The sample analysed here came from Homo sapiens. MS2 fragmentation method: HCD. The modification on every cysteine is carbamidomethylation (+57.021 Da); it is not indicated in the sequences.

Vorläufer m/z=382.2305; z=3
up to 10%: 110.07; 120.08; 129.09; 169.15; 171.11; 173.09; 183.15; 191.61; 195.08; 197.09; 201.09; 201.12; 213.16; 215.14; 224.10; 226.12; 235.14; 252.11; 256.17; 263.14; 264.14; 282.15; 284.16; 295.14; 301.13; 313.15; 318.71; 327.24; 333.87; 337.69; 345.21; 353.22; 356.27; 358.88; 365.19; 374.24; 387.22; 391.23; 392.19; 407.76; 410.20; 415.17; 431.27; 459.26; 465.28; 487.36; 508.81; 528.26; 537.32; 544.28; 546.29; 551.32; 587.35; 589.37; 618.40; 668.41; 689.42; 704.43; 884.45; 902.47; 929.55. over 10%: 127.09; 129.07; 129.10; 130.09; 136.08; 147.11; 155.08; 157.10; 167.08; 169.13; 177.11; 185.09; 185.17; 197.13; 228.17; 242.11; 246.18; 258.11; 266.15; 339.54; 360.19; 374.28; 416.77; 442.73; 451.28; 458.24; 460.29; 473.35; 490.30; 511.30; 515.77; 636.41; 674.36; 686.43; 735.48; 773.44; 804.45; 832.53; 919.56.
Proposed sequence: AGPSPVYVKVK (0.99)
Elemental formula: C54H89N13O14; Cleavages seen: 10 of 10; Residues the ladder does not order: none
Peak annotations: 147.11: y1, 246.18: y2, 374.28: y3, 473.35: y4, 636.41: y5, 318.71: y5 2+, 735.48: y6, 832.53: y7, 416.77: y7 2+, 919.56: y8, 460.29: y8 2+, 508.81: y9 2+, 339.54: y9 3+, 537.32: y10 2+, 129.07: b2, 226.12: b3, 313.15: b4, 410.20: b5, 129.10: y1-H2O, 130.09: y1-NH3, 228.17: y2-H2O, 356.27: y3-H2O, 451.28: y8-H2O 2+, 295.14: b4-H2O, 392.19: b5-H2O, 127.09: GP-CO internal, 155.08: GP internal, 157.10: PS-CO internal, 167.08: PS-H2O internal, 169.13: PV-CO internal, 185.09: PS internal, 197.13: PV internal, 224.10: GPS-H2O internal, 235.14: VY-CO internal, 242.11: GPS internal, 263.14: VY internal, 264.14: PSP-H2O internal, 266.15: SPV-H2O internal, 282.15: PSP internal, 284.16: SPV internal, 327.24: VKV internal, 360.19: PVY internal, 391.23: YVK internal, 459.26: PVYV internal, 490.30: VYVK internal, 544.28: PSPVY internal, 587.35: PVYVK internal, 686.43: PVYVKV internal, 136.08: Y immonium